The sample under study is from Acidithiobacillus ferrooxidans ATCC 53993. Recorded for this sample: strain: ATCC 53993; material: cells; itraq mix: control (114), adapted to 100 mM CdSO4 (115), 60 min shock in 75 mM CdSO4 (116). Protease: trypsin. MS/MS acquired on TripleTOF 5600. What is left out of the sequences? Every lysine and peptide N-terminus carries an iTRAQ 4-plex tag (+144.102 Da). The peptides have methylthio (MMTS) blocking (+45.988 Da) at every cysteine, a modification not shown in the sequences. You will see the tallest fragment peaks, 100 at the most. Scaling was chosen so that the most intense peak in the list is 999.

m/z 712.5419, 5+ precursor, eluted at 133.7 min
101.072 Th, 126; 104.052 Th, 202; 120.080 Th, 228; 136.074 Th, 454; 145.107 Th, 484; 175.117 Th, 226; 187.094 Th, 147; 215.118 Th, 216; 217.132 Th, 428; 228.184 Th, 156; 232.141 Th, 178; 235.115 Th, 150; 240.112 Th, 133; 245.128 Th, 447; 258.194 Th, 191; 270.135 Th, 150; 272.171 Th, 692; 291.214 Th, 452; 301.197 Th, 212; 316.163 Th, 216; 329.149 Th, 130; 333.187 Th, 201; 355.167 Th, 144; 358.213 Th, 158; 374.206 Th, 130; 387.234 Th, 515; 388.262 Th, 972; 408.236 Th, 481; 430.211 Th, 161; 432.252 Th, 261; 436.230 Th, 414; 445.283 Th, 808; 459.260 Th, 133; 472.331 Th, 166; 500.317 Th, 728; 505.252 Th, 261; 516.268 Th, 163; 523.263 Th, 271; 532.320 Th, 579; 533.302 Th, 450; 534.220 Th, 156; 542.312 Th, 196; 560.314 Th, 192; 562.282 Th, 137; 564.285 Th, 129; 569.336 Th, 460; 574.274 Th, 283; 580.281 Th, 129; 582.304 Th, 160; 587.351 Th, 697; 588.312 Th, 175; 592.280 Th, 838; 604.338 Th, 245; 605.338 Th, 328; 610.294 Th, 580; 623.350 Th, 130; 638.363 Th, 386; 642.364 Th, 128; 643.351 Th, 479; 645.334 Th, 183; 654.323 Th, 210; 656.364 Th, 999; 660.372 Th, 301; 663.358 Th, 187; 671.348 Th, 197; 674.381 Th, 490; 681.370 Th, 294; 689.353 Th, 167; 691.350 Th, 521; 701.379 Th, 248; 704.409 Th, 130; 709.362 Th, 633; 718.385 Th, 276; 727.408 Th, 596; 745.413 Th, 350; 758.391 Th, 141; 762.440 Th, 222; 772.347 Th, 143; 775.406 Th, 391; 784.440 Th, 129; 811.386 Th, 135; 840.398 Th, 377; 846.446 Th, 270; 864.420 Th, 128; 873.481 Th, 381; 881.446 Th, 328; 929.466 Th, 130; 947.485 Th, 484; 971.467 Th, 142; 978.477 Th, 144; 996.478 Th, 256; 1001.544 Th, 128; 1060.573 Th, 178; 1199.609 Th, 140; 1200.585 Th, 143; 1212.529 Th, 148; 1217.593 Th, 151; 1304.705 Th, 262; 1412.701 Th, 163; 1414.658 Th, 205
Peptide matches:
1. SGFSSVMMDGSLLEDAKTPASYDYNATVTGR, probability 0.99
Modifications: only the fixed ones | Bond coverage: 16 of 30 | Protein match: Fructose-1,6-bisphosphate aldolase (DN052_12450, A0A2W1K0W2) | Protein positions: 97-127 | Taxon: Acidithiobacillus ferrooxidans | Observed mass: 3557.673 Da
Interpreted peaks: 104.052 -> imm(M), 120.080 -> imm(F), 136.074 -> imm(Y), 175.117 -> y1, 232.141 -> b1, 316.163 -> y3-17, 333.187 -> y3, 408.236 -> a3, 432.252 -> y4, 436.230 -> b3, 505.252 -> b4-18, 523.263 -> b4, 533.302 -> y5, 534.220 -> internal PASYD, 560.314 -> internal DAKT, 588.312 -> internal EDAK, 592.280 -> b5-18, 604.338 -> y6, 610.294 -> b5, 681.370 -> a6, 691.350 -> b6-18, 709.362 -> b6, 718.385 -> y7, 840.398 -> b7, 864.420 -> y8-17, 881.446 -> y8, 996.478 -> y9, 1199.609 -> y21-18^2, 1200.585 -> b21^2, 1414.658 -> y13